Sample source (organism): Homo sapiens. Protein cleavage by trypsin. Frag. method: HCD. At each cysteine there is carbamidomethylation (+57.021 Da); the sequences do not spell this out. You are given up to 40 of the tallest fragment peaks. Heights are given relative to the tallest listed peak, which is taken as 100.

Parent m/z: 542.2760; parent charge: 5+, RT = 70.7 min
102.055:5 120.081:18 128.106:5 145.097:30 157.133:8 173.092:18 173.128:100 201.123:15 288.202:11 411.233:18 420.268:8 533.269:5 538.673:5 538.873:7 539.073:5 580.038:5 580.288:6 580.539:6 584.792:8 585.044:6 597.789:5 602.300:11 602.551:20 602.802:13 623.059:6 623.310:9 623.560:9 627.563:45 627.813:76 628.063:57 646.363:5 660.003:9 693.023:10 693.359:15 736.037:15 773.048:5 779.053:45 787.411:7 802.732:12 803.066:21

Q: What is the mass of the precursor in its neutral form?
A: Multiplying (m/z − 1.00728) by 5 gives a neutral mass of 2706.344 Da.

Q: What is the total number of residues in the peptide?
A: It has 22 residues.

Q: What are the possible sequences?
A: SLTAEEVKRLEEQEEDTFRELR
Conf.: 99%

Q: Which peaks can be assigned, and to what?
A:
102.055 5 imm(E)
120.081 18 imm(F)
128.106 5 ?
145.097 30 internal TA-CO
157.133 8 ?
173.092 18 internal TA
173.128 100 a2
201.123 15 b2
288.202 11 y2
411.233 18 y6 2+
420.268 8 ?
533.269 5 y8 2+
538.673 5 precursor-H2O 5+
538.873 7 precursor-NH3 5+
539.073 5 precursor-NH3 5+ iso1
580.038 5 ?
580.288 6 ?
580.539 6 ?
584.792 8 ?
585.044 6 ?
597.789 5 y9 2+
602.300 11 ?
602.551 20 ?
602.802 13 ?
623.059 6 ?
623.310 9 ?
623.560 9 ?
627.563 45 ?
627.813 76 ?
628.063 57 ?
646.363 5 ?
660.003 9 y15 3+
693.023 10 y16 3+
693.359 15 b12 2+
736.037 15 y17 3+
773.048 5 ?
779.053 45 y18 3+
787.411 7 ?
802.732 12 y19 3+
803.066 21 y19 3+ iso1

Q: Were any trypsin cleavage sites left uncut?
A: 3, located after K8, R9 and R19.

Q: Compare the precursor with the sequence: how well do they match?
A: From the calculated m/z, 542.2765, an error of -0.9 ppm follows.